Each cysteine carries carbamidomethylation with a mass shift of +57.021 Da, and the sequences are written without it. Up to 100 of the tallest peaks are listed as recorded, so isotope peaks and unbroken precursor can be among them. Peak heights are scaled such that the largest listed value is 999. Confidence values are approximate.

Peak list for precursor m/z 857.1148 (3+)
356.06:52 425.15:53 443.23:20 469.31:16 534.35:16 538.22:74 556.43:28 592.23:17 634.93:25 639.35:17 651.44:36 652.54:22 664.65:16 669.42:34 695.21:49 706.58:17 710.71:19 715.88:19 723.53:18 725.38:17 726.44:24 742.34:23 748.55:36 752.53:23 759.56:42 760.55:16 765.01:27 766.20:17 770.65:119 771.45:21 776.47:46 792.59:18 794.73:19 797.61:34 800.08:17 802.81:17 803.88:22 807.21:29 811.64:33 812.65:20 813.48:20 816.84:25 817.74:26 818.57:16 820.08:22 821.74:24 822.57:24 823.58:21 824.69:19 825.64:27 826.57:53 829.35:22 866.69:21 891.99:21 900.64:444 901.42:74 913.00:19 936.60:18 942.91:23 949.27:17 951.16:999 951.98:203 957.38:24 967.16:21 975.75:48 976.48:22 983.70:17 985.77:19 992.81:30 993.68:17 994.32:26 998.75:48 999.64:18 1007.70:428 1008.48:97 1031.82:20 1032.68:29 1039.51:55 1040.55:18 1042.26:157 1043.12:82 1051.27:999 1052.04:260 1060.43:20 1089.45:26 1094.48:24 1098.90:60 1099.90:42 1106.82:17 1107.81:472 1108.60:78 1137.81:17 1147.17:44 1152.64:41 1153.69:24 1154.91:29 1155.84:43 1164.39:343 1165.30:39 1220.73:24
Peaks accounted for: 1039.51 y9; 1152.64 y10; 759.56 y13^2; 900.64 y16^2; 951.16 y17^2; 1007.70 y18^2; 1051.27 y19^2; 1107.81 y20^2; 1164.39 y21^2; 356.06 b3; 556.43 b5; 669.42 b6; 1042.26 y19-H2O^2; 651.44 b6-H2O; 770.65 b7 or y21-H2O^3; 1040.55 y9 13C; 1153.69 y10 13C
Leading candidate: IEILSLTNPASYDIGSFRPSFNK
Chance of being right: 99%
Formula: C117H181N29O36
Monoisotopic mass: 2568.3224 Da
Error: +0.1 ppm
Cleavages seen: 9 of 22
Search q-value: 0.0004
Neutral mass: 2568.323 Da

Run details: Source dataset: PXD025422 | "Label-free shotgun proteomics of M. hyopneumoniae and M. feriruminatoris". The study covers Mesomycoplasma hyopneumoniae 232 and Mycoplasma feriruminatoris. Sample details: strain: 232; material: cells; medium: Hayflick medium without glucose with 0.5% sodium pyruvate; time: 48 h growth. The digest was prepared with trypsin. Instrument: LTQ Orbitrap Velos; fragmentation: CID. Fragment m/z values are accurate only to about 0.5.